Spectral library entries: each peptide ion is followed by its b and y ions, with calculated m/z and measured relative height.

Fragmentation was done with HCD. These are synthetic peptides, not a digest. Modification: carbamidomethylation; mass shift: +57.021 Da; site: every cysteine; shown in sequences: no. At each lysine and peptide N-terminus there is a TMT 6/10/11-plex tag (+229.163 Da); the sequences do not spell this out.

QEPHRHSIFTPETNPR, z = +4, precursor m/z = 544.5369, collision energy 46
120.081 57 immonium F
175.119 23 y1
272.172 32 y2
338.853 5 b6^3+
357.182 13 y6^2+
358.229 21 b1
361.195 3 b4^2+
367.863 10 b7^3+
386.215 10 y3
405.558 2 b8^3+
439.246 25 b5^2+
487.271 100 b2
488.263 23 b10^3+
507.775 17 b6^2+
551.291 60 b7^2+
584.324 5 b3
607.833 22 b8^2+
616.305 36 y5
681.367 8 b9^2+
713.358 66 y6
721.383 6 b4
814.405 5 y7
877.484 3 b5
961.474 2 y8

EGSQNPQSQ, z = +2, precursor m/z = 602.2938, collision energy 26
147.076 15 y1
234.108 47 y2
459.220 37 y4
503.266 3 b3
573.263 4 y5
631.325 20 b4
745.368 100 b5
970.479 37 b7
1057.511 9 b8

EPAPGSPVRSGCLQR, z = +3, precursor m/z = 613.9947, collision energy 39
175.119 38 y1
303.178 3 y2
359.213 63 b1
416.262 2 y3
438.727 1 y7^2+
456.266 8 b2
488.261 1 y8^2+
527.303 45 b3
536.788 7 y9^2+
560.819 5 b9^2+
576.292 2 y4
580.304 2 y10^2+
604.335 7 b10^2+
608.814 2 y11^2+
624.355 1 b4
632.846 2 b11^2+
633.314 8 y5
657.341 20 y12^2+
681.377 14 b5
692.859 5 y13^2+
712.861 16 b12^2+
720.346 21 y6
741.386 100 y14^2+
768.409 17 b6
769.403 12 b13^2+
833.433 13 b14^2+
964.530 2 b8

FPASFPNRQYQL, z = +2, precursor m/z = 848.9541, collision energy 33
260.160 3 y2
377.239 100 b1
423.224 1 y3
474.291 2 b2
533.277 1 y8^2+
545.328 6 b3
573.817 9 b8^2+
632.361 9 b4
637.846 4 b9^2+
660.838 5 y11^2+
707.383 1 y5
719.377 5 b10^2+
779.429 19 b5
783.407 18 b11^2+
821.426 1 y6
918.479 15 y7
990.525 2 b7
1065.548 5 y8
1152.580 6 y9
1223.617 4 y10
1320.670 71 y11

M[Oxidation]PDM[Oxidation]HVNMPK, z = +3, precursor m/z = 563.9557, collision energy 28
376.276 8 y1
437.193 58 b5^2+
473.328 100 y2
477.773 8 y6^2+
486.728 42 b6^2+
543.749 58 b7^2+
551.291 35 y7^2+
589.285 27 b3
604.369 19 y3
609.269 31 b8^2+
718.412 62 y4
736.321 8 b4
817.480 8 y5
873.380 4 b5

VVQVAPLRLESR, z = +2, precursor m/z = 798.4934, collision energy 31
175.119 33 y1
262.151 100 y2
329.239 39 b1
428.307 23 b2
504.278 8 y4
556.366 26 b3
584.844 5 y10^2+
634.378 8 y11^2+
655.434 18 b4
667.922 18 b10^2+
711.438 14 b11^2+
726.471 28 b5
870.516 11 y7
941.553 15 y8
1092.709 5 b8
1168.680 17 y10
1267.748 20 y11
1334.836 67 b10
1421.868 15 b11

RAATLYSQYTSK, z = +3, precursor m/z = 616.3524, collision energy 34
264.676 1 b3^2+
282.681 4 y3^2+
315.200 6 b4^2+
371.742 13 b5^2+
376.276 29 y1
386.271 3 b1
453.274 31 b6^2+
463.308 71 y2
496.790 24 b7^2+
528.346 2 b3
560.819 55 b8^2+
564.355 100 y3
629.393 8 b4
642.351 18 b9^2+
692.875 5 b10^2+
727.419 55 y4
736.391 2 b11^2+
742.477 16 b5
855.477 8 y5
905.541 10 b6
942.509 11 y6
992.573 8 b7
1120.631 10 b8

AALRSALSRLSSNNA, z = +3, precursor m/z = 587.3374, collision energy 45
204.098 13 y2
301.207 52 b1
321.218 33 b4^2+
364.734 7 b5^2+
372.244 100 b2
400.253 15 b6^2+
456.795 27 b7^2+
485.328 42 b3
500.311 26 b8^2+
678.420 3 b11^2+
721.936 11 b12^2+
728.462 2 b5
730.402 6 y14^2+
778.957 4 b13^2+
848.422 7 y8
961.506 6 y9
999.615 3 b8
1032.543 7 y10
1119.575 13 y11

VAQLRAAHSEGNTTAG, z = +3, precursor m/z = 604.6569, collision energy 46
147.076 17 y2
248.124 3 y3
329.239 22 b1
399.263 21 b5^2+
400.276 18 b2
434.782 14 b6^2+
470.301 100 b7^2+
528.334 22 b3
538.830 88 b8^2+
582.346 18 b9^2+
641.418 7 b4
646.867 24 b10^2+
675.378 21 b11^2+
732.399 25 b12^2+
797.519 2 b5
868.557 1 b6
939.594 5 b7

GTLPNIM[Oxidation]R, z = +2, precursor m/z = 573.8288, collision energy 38
175.119 100 y1
287.192 16 b1
322.154 2 y2
388.239 25 b2
501.323 71 b3
598.376 1 b4
646.334 2 y5
712.419 38 b5
825.503 12 b6